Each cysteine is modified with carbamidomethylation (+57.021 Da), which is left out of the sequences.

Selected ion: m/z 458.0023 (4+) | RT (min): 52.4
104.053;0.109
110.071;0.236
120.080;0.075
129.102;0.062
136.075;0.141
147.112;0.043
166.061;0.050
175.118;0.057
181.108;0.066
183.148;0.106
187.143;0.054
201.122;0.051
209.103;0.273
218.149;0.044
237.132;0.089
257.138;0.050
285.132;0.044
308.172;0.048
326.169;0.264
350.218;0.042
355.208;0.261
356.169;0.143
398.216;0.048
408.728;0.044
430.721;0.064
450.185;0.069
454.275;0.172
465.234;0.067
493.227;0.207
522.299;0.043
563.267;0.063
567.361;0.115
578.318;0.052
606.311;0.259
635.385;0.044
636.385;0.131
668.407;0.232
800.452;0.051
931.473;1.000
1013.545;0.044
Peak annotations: 147.112 [y1 +K] | 218.149 [y2 +A] | 355.208 [y3 +H] | 454.275 [y4 +V] | 567.361 [y5 +L] | 668.407 [y6 +T] | 1013.545 [y9 +DMV] | 209.103 [b2 +AH] | 356.169 [b3 +F] | 493.227 [b4 +H] | 606.311 [b5 +L] | 408.728 [b7^2 +PL] | 931.473 [b8 +D] | 129.102 [y1-H2O] | 201.122 [y2-NH3] | 181.108 [a2] | 465.234 [a4] | 578.318 [a5] | 237.132 [int. VH] | 257.138 [int. HF-CO] | 285.132 [int. HF] | 308.172 [int. VHA] | 326.169 [int. PLD] | 350.218 [int. LVH] | 398.216 [int. FHL] | 104.053 [M immonium] | 110.071 [H immonium] | 120.080 [F immonium]
Rank 1: AHFHLPLDMVTLVHAK (99%)
Mods: none | Chemical formula: C85H133N23O20S | Calculated monoisotopic mass: 1827.9818 Da | Bonds covered: 12 of 15 | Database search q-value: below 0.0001 | From protein: Nebulin-related-anchoring protein (Nrap, Q80XB4) | Observed mass: 1827.980 Da

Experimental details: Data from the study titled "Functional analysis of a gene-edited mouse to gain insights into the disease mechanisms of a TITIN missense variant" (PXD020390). The sample was prepared from Mus musculus. Conditions of this sample: material: heart. Proteins were cut into peptides with trypsin. Instrument | Q Exactive.